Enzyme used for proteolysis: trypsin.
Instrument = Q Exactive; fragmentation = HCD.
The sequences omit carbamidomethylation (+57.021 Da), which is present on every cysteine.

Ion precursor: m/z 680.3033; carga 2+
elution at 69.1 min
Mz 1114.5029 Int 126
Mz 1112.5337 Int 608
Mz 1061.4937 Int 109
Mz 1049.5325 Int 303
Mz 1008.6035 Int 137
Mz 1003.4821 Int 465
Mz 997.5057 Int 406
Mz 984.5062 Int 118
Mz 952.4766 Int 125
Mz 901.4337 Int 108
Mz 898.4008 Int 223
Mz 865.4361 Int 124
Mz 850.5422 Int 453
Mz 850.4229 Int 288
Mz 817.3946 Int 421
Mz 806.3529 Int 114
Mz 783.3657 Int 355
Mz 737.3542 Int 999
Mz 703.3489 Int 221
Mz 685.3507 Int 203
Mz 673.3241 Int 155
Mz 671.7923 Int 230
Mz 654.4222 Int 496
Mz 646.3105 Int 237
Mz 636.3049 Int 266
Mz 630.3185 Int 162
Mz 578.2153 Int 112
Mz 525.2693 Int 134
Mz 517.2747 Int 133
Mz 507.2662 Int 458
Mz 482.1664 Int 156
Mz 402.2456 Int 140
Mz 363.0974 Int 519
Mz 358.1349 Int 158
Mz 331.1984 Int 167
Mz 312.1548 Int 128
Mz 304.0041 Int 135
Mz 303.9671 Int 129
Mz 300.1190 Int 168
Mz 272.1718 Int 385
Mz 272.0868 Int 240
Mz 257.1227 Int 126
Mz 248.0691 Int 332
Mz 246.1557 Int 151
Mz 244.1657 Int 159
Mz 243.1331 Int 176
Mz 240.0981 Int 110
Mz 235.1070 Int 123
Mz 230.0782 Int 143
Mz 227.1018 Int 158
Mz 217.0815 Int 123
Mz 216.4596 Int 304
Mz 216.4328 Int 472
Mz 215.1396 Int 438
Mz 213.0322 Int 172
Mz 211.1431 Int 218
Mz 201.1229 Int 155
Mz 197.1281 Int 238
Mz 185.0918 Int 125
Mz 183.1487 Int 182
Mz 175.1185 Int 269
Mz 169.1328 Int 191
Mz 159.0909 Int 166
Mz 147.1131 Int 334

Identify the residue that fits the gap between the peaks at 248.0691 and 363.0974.
The gap comes to 115.0283. The residue that fits is aspartate (D), residue mass 115.0269.

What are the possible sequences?
- SCDFLTEGFQR (confident)

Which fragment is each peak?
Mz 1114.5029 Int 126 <?>
Mz 1112.5337 Int 608 <y9>
Mz 1061.4937 Int 109 <?>
Mz 1049.5325 Int 303 <?>
Mz 1008.6035 Int 137 <?>
Mz 1003.4821 Int 465 <?>
Mz 997.5057 Int 406 <y8>
Mz 984.5062 Int 118 <?>
Mz 952.4766 Int 125 <?>
Mz 901.4337 Int 108 <?>
Mz 898.4008 Int 223 <?>
Mz 865.4361 Int 124 <?>
Mz 850.5422 Int 453 <?>
Mz 850.4229 Int 288 <?>
Mz 817.3946 Int 421 <?>
Mz 806.3529 Int 114 <?>
Mz 783.3657 Int 355 <?>
Mz 737.3542 Int 999 <y6>
Mz 703.3489 Int 221 <?>
Mz 685.3507 Int 203 <?>
Mz 673.3241 Int 155 <?>
Mz 671.7923 Int 230 <precursor-NH3²⁺>
Mz 654.4222 Int 496 <?>
Mz 646.3105 Int 237 <?>
Mz 636.3049 Int 266 <y5>
Mz 630.3185 Int 162 <?>
Mz 578.2153 Int 112 <?>
Mz 525.2693 Int 134 <?>
Mz 517.2747 Int 133 <?>
Mz 507.2662 Int 458 <y4>
Mz 482.1664 Int 156 <?>
Mz 402.2456 Int 140 <?>
Mz 363.0974 Int 519 <b3>
Mz 358.1349 Int 158 <?>
Mz 331.1984 Int 167 <?>
Mz 312.1548 Int 128 <?>
Mz 304.0041 Int 135 <?>
Mz 303.9671 Int 129 <?>
Mz 300.1190 Int 168 <?>
Mz 272.1718 Int 385 <?>
Mz 272.0868 Int 240 <?>
Mz 257.1227 Int 126 <?>
Mz 248.0691 Int 332 <b2>
Mz 246.1557 Int 151 <?>
Mz 244.1657 Int 159 <?>
Mz 243.1331 Int 176 <?>
Mz 240.0981 Int 110 <?>
Mz 235.1070 Int 123 <?>
Mz 230.0782 Int 143 <?>
Mz 227.1018 Int 158 <?>
Mz 217.0815 Int 123 <?>
Mz 216.4596 Int 304 <?>
Mz 216.4328 Int 472 <?>
Mz 215.1396 Int 438 <?>
Mz 213.0322 Int 172 <?>
Mz 211.1431 Int 218 <?>
Mz 201.1229 Int 155 <?>
Mz 197.1281 Int 238 <?>
Mz 185.0918 Int 125 <?>
Mz 183.1487 Int 182 <?>
Mz 175.1185 Int 269 <y1>
Mz 169.1328 Int 191 <?>
Mz 159.0909 Int 166 <?>
Mz 147.1131 Int 334 <?>
Further peaks fit a co-eluting peptide: NDQWNWDNIR (2+), giving b2 230.0782, b3 358.1349, y3 402.2456, y4 517.2747, y5 703.3489, y6 817.3946